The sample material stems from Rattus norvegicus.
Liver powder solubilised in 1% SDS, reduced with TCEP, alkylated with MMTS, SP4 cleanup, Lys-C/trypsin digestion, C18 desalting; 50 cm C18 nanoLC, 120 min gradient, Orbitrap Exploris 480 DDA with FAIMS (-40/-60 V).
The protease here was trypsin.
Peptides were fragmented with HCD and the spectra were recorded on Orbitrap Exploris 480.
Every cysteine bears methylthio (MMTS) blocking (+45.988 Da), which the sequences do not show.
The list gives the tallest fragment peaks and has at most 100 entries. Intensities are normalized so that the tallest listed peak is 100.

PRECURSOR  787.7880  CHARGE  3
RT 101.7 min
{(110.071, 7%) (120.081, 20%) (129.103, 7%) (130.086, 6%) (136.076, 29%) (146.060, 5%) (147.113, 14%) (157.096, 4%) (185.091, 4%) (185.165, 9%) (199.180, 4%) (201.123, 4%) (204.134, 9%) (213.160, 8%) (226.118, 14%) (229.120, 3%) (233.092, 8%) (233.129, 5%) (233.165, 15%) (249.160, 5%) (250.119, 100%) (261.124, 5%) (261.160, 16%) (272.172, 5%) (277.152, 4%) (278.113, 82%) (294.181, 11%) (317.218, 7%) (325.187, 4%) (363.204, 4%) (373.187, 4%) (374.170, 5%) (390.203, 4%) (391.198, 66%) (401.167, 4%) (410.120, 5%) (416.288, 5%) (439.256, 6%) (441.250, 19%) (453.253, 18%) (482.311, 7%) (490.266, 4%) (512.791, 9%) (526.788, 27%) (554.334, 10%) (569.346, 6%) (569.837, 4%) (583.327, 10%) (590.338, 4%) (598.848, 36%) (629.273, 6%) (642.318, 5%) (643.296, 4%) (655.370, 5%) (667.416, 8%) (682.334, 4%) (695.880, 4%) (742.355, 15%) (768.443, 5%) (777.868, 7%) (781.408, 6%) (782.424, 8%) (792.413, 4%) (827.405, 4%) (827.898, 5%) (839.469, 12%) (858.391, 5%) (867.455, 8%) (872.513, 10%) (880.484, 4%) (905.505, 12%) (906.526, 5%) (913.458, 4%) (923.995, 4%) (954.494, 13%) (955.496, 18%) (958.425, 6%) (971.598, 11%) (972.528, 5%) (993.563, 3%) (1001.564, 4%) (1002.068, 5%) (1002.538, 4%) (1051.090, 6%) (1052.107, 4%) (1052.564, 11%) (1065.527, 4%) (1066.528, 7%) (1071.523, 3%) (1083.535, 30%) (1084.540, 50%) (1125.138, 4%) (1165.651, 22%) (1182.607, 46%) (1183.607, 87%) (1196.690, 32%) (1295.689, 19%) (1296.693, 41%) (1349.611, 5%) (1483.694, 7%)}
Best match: IFVTHGIHFLPQVDEIVVLGK
Assignment confidence: 99%
Precursor mass error: +7.0 ppm
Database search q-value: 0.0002
Precursor neutral mass: 2360.342 Da
Peak assignments:
y11++	598.85
y11	1196.69
b9++	526.79
b10	1165.65
imm F	120.08
b8++	453.25
b2	261.16
a2	233.17
y1	147.11
b8	905.51
b9	1052.56
b10++	583.33
y8	872.51
y2	204.13
b15++	867.46
imm H	110.07
y1-H2O	129.10
y3	317.22
y19++	1051.09
y1-NH3	130.09
y18++ 13C	1002.07
y4	416.29
b7	768.44
y11-NH3++	590.34
int PQV	325.19
y18++	1001.56
b12++	695.88
b16++	924.00
Likely interfering peptide: NYIVEDGDIIFFK/2 at m/z 786.91, with b2 278.11, y2 294.18, b3 391.20, y3 441.25, b4 490.27, y4 554.33, y5 667.42, y7 839.47, y8 954.49, y9 1083.54, y10 1182.61, y11 1295.69